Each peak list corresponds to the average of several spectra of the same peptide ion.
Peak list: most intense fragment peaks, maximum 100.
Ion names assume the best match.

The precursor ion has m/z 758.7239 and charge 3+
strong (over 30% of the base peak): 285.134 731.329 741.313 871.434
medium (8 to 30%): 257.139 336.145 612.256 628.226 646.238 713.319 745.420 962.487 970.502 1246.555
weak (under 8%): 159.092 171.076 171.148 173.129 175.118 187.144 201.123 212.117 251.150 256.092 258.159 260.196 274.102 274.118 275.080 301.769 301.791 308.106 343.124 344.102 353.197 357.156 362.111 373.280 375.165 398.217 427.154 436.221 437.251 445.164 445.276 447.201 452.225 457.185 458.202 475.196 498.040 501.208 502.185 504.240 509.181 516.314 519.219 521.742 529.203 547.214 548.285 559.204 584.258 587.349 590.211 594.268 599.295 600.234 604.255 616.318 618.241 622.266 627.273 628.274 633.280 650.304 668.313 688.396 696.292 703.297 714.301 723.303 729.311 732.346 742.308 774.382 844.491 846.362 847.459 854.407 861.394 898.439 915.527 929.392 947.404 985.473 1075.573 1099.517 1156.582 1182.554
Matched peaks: 745.42 is y8 | 1246.56 is b12 | 947.40 is b9 | 844.49 is y9 | 274.10 is SGE internal | 915.53 is y10 | 260.20 is y2 | 929.39 is b9-H2O | 846.36 is b8 | 521.74 is b10-H2O^2 | 516.31 is y5 | 688.40 is y7 | 587.35 is y6 | 445.28 is y4 | 256.09 is SGE-H2O internal
Proposed peptides: {"RSGETEDATIADLAVGTAAGQIK": 0.95}
Cleavages seen: 11 of 22

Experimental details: Organism(s): Escherichia coli. For these spectra the fragmentation method was HCD.